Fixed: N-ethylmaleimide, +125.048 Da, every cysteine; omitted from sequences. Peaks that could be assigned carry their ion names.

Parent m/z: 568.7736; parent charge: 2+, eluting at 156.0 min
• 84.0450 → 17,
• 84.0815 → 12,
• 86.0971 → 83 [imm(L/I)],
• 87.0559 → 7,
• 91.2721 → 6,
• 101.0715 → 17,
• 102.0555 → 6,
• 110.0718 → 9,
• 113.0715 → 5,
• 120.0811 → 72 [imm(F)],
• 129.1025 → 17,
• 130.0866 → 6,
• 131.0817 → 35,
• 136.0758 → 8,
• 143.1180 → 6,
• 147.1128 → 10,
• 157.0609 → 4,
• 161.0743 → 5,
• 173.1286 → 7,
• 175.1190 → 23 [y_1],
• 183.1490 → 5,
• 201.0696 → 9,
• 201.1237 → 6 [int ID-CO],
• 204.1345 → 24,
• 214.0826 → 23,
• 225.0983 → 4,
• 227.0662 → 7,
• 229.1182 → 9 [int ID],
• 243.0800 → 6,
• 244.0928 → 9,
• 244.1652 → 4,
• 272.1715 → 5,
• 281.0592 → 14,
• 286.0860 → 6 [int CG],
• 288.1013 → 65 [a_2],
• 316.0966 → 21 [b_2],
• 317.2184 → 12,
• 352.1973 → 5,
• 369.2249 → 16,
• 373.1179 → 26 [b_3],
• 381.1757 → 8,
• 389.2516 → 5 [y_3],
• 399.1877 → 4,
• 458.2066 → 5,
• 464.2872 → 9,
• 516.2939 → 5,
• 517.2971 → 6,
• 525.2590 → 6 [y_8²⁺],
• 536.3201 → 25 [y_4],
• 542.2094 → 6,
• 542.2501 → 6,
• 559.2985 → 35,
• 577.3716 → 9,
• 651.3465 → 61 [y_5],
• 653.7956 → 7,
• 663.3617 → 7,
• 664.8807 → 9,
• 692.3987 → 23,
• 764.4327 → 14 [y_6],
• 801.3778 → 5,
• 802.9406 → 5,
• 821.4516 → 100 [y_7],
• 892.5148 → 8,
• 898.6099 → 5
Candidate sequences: {"SCGIDFTIR": "firm"}
Formula: C49H77N13O16S
Theoretical neutral mass: 1135.5332 Da
Bond coverage: 7 of 8
Source protein: Insulin-degrading enzyme (Ide, P22817)
Precursor neutral mass: 1135.533 Da
Stretches of unproven order: T7-I8

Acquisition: Biological source: Drosophila melanogaster. Recorded for this sample: strain: S2R+; material: cells; genotype: control knockdown (lacZ dsRNA). enzyme=trypsin. Acquisition: HCD on Q Exactive Plus.